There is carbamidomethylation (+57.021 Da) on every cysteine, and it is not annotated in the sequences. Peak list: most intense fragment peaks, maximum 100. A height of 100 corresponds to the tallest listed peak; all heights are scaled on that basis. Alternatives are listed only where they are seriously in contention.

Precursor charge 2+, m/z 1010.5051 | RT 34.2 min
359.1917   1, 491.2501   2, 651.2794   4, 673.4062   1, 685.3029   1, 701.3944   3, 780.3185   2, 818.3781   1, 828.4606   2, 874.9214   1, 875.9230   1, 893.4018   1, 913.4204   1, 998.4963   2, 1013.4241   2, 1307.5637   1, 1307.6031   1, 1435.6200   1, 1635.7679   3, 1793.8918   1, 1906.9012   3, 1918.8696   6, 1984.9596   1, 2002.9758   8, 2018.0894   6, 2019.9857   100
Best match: LSALSIQNYHLECNETK
Confidence: 99%
Other candidates: none close
Modifications: only the fixed ones
Elemental formula: C86H138N24O30S
Mass error: +11.1 ppm
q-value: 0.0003
Taxon: Mus musculus
Specificity: one end was not made by the enzyme
Order taken from the database: S2-A3, S5-I6, N8-H10, N14-K17
Ion assignments: y3-H2O (359.1917) | y4 (491.2501) | y5 (651.2794) | y6 (780.3185) | y13²⁺ (818.3781) | y14²⁺ (874.9214) | y7 (893.4018) | y8-NH3 (1013.4241) | y10 (1307.5637) | y11 (1435.6200) | y13 (1635.7679) | y16 (1906.9012) | precursor (2019.9857)

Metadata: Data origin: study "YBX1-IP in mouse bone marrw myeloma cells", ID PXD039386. Derived from Mus musculus. Protease: trypsin. Instrument used: Q Exactive HF. Fragmentation used: CID.